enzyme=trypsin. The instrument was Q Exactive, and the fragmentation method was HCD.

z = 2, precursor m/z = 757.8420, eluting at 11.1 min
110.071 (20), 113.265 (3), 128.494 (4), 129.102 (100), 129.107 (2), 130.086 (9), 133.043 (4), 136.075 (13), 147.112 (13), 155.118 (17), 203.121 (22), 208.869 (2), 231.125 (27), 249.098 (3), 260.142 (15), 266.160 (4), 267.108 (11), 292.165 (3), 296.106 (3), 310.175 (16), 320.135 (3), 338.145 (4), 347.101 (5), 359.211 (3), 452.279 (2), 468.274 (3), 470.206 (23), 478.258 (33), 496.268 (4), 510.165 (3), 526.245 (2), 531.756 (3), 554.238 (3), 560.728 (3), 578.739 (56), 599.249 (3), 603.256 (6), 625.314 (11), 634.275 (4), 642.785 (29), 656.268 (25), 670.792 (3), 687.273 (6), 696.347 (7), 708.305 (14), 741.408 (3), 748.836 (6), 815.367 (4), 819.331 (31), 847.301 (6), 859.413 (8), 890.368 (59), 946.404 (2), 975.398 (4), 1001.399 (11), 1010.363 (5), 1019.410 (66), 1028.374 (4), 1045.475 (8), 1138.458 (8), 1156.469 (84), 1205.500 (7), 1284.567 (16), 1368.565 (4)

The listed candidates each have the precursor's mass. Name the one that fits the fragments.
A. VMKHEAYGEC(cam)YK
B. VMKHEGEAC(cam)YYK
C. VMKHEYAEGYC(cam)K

A, i.e. VMKHEAYGEC(cam)YK. Series b and y, matched ions: 22 for A, 15 for B and 16 for C.

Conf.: 99%
What each peak is:
147.112  y1
310.175  y2
470.206  y3
599.249  y4
656.268  y5
819.331  y6
890.368  y7
1019.410  y8
1156.469  y9
578.739  y9++
1284.567  y10
642.785  y10++
708.305  y11++
359.211  b3
496.268  b4
625.314  b5
696.347  b6
859.413  b7
1045.475  b9
1205.500  b10
603.256  b10++
1368.565  b11
129.102  y1-H2O
130.086  y1-NH3
292.165  y2-H2O
1001.399  y8-H2O
1138.458  y9-H2O
634.275  y10-NH3++
478.258  b4-H2O
203.121  a2
468.274  a4
748.836  parent-H2O++
249.098  HE-H2O internal
260.142  MK internal
266.160  KH internal
267.108  HE internal
320.135  HEA-H2O internal
338.145  HEA internal
347.101  GEC(cam) internal
510.165  YGEC(cam) internal
526.245  MKHE internal
110.071  Imm-H
133.043  Imm-C(cam)
136.075  Imm-Y